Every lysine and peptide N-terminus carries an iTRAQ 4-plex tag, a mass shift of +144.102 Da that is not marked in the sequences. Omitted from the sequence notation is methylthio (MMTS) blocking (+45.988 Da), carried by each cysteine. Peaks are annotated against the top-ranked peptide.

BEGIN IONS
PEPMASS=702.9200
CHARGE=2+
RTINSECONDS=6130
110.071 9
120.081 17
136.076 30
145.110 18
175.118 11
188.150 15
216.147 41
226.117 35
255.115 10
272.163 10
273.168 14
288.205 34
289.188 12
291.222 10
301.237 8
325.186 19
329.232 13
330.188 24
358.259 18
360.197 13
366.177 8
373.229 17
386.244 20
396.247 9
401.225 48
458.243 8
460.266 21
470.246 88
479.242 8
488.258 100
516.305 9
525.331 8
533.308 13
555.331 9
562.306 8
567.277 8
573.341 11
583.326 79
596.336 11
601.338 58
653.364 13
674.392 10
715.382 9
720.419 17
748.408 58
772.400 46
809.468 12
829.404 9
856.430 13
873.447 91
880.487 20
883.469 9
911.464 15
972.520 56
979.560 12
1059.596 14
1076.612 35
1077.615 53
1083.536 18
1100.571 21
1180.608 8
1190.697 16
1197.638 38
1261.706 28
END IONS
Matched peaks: {"175.118": "y1", "288.205": "y2", "516.305": "y4", "653.364": "y5", "809.468": "y7", "880.487": "y8", "979.560": "y9", "1076.612": "y10", "216.147": "b1", "329.232": "b2", "1059.596": "y10-17", "188.150": "a1", "301.237": "a2", "110.071": "immonium H", "145.110": "tag ion"}
Sequences that fit:
- ALPVAGVHLDLR (very high)
Calculated mass: 1403.8371 Da
Precursor mass error: -8.3 ppm
Matched intensity: 17%
Cleavages seen: 9 of 11
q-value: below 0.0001
From protein: 5-methyltetrahydropteroyltriglutamate--homocysteine methyltransferase (metE, B5ELU7)
Protein positions: 280-291
Taxon: Acidithiobacillus ferrooxidans
Precursor neutral mass: 1403.825 Da

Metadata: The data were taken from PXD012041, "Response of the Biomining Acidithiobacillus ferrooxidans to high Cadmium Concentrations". The material is from Acidithiobacillus ferrooxidans ATCC 53993. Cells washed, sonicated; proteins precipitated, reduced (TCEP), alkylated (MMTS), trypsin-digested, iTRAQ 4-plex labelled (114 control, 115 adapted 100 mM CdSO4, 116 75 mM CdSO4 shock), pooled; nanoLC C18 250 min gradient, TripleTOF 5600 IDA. Sample conditions: strain: ATCC 53993; material: cells; itraq mix: control (114), adapted to 100 mM CdSO4 (115), 60 min shock in 75 mM CdSO4 (116). The proteins had been digested by trypsin. Instrument = TripleTOF 5600.